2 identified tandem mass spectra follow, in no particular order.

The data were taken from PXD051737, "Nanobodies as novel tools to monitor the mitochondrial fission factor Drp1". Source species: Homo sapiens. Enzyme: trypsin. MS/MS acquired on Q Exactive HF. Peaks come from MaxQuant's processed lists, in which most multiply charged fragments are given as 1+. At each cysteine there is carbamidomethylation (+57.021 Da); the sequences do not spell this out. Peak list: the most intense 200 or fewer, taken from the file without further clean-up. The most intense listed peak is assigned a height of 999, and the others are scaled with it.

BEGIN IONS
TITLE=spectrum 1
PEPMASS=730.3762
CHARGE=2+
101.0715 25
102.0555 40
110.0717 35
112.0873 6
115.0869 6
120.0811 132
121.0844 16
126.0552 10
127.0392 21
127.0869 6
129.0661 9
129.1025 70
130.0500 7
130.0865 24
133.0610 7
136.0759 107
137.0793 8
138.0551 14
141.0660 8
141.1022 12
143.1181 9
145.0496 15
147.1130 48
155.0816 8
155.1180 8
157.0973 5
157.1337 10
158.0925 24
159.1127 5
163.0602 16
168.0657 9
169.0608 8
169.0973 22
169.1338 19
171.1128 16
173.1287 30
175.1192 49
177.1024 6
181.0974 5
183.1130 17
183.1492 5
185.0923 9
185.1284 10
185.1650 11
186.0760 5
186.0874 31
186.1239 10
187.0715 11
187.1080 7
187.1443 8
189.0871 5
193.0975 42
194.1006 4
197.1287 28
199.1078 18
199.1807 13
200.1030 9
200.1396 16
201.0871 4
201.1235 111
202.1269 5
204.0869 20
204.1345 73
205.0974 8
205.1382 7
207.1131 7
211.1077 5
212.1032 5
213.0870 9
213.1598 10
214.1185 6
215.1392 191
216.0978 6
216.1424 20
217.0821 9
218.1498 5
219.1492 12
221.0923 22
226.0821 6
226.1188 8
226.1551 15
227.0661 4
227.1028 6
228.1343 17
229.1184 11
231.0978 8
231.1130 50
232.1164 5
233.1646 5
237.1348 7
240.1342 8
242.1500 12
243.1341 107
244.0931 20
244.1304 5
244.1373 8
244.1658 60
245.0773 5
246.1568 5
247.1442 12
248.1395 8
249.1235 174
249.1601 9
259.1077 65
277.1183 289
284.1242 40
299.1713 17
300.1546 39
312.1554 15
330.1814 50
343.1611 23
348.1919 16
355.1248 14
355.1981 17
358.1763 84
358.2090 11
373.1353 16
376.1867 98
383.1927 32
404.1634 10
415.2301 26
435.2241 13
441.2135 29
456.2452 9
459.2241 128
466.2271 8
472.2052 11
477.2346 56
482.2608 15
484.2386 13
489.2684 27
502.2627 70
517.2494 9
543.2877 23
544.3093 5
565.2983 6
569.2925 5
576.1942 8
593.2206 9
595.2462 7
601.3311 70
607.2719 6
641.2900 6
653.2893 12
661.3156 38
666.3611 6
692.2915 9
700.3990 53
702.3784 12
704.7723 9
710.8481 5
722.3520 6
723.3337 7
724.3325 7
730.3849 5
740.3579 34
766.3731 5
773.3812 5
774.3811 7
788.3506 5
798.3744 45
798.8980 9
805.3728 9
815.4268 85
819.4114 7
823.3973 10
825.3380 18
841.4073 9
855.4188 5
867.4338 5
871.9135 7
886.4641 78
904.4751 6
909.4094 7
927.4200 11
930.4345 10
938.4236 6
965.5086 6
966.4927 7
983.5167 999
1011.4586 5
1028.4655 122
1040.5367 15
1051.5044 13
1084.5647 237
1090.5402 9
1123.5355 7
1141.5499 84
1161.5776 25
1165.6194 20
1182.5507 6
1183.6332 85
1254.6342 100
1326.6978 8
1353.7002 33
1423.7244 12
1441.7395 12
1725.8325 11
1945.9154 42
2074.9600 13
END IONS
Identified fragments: 102.0555 = a1+, 120.0811 = imm. F, 121.0844 = imm. F isotope, 129.1025 = y1-H2O+, 130.0865 = y1-NH3+, 141.1022 = int PA-CO, 147.1130 = y1+, 159.1127 = int VS-CO, 169.0973 = int PA, 171.1128 = int TP-CO, 173.1287 = int VT-CO, 181.0974 = int TP-H2O, 183.1130 = int VT-H2O, 187.0715 = int AD, 187.1080 = int VS, 199.1078 = int TP, 201.1235 = int VT, 202.1269 = int VT isotope, 212.1032 = int NP, 219.1492 = int FV-CO, 226.1188 = int VSG-H2O, 226.1551 = y2-H2O+, 244.1304 = int VSG, 244.1658 = y2+, 247.1442 = int FV, 249.1235 = a2+, 259.1077 = b2-H2O+, 277.1183 = b2+, 284.1242 = int PAD, 348.1919 = a3+, 358.1763 = b3-H2O+, 358.2090 = y3+, 376.1867 = b3+, 383.1927 = int PADV, 415.2301 = y4+, 435.2241 = y9-NH3++, 459.2241 = b4-H2O+, 477.2346 = b4+, 482.2608 = int PADVV, 502.2627 = y5+, 569.2925 = int PADVVS, 601.3311 = y6+, 700.3990 = y7+, 815.4268 = y8+, 841.4073 = b8-H2O+, 886.4641 = y9+, 965.5086 = y10-H2O+, 966.4927 = y10-NH3+, 983.5167 = y10+, 1084.5647 = y11+, 1165.6194 = y12-H2O+, 1183.6332 = y12+
What it could be:
  Q[Deamidated]FVTPADVVSGNPK, confident

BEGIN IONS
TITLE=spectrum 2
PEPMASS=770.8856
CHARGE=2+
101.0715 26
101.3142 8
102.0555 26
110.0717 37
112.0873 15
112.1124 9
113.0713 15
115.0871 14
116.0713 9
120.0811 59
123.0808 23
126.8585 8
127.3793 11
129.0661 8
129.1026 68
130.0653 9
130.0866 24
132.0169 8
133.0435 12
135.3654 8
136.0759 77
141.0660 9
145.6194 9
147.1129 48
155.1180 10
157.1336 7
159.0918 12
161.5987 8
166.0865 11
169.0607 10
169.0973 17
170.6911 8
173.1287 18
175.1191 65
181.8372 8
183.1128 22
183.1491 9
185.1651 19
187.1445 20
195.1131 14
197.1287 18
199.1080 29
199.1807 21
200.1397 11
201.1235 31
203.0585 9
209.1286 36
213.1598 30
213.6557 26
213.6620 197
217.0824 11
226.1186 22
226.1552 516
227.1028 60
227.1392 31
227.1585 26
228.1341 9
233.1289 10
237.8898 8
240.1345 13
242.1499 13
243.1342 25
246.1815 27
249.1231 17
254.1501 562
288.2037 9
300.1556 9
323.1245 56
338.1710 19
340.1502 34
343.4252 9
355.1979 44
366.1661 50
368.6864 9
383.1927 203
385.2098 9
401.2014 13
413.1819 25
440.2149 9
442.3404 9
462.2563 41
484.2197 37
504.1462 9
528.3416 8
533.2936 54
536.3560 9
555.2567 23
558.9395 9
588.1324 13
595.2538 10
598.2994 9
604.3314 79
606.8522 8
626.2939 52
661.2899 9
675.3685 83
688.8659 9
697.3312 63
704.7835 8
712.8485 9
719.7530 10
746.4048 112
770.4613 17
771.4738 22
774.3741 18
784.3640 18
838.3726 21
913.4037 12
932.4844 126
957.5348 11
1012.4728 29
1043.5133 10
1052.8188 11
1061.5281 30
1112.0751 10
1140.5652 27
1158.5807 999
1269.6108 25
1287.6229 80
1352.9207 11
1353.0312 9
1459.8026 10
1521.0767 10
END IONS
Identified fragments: 102.0555 = imm. E, 113.0713 = a1+, 129.1026 = y1-H2O+, 130.0866 = y1-NH3+, 141.0660 = b1+, 147.1129 = y1+, 159.0918 = imm. W, 199.1080 = int EP-CO, 217.0824 = int SE, 226.1552 = a2+, 227.1028 = int EP, 227.1585 = a2+ isotope, 243.1342 = int LE, 246.1815 = y2+, 254.1501 = b2+, 355.1979 = a3+, 366.1661 = b3-NH3+, 383.1927 = b3+, 413.1819 = int PEW, 462.2563 = y4+, 484.2197 = int PEWA, 533.2936 = y5+, 555.2567 = int PEWAA, 604.3314 = y6+, 626.2939 = int PEWAAA, 675.3685 = y7+, 746.4048 = y8+, 932.4844 = y9+, 1043.5133 = y10-H2O+, 1061.5281 = y10+, 1140.5652 = y11-H2O+, 1158.5807 = y11+, 1269.6108 = y12-H2O+, 1287.6229 = y12+
What it could be:
  [Delta:H(2)C(2)]-NLEPEWAAAASEVK, probable